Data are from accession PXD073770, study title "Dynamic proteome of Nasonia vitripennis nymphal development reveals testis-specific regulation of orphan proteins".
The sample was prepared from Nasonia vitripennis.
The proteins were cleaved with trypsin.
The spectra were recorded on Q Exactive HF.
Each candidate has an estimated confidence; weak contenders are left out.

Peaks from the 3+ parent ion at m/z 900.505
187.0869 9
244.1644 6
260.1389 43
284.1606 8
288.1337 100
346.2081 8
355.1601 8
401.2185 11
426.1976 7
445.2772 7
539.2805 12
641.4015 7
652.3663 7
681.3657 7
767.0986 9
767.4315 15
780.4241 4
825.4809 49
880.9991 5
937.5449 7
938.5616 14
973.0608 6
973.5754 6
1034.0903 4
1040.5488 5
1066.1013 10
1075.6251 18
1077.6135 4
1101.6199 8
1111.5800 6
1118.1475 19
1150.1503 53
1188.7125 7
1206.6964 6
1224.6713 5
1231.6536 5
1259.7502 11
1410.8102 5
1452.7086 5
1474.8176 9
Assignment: TWLPAGEALLQM[+15.9949]IAIHLPSPVVAQK
P(correct): 0.99
Runners-up: -
Explained intensity: 84%
Backbone bonds with an ion: 15 of 24
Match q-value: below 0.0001
From protein: Tr-type G domain-containing protein (A0A7M7G7I0)
Residues: 328-352
Species: Nasonia vitripennis
Measured neutral mass: 2698.493 Da
Residues whose order the peaks leave open: T1-W2, G6-E7, L10-I13, P18-S19, P20-V21, A23-K25
Fragment ions:
260.1389: a2
284.1606: internal SPV
288.1337: b2
346.2081: y3
355.1601: internal PAGE
401.2185: b3
426.1976: internal PAGEA
445.2772: y4
539.2805: internal PAGEAL
641.4015: y6
767.0986: y22+++
767.4315: y22+++ isotope
825.4809: y8
880.9991: y16++
937.5449: y17++
938.5616: y9
973.0608: y18++
1066.1013: y20++
1075.6251: y10
1101.6199: y21++
1118.1475: y22-CH4SO++
1150.1503: y22++
1188.7125: y11
1206.6964: y23++
1259.7502: y12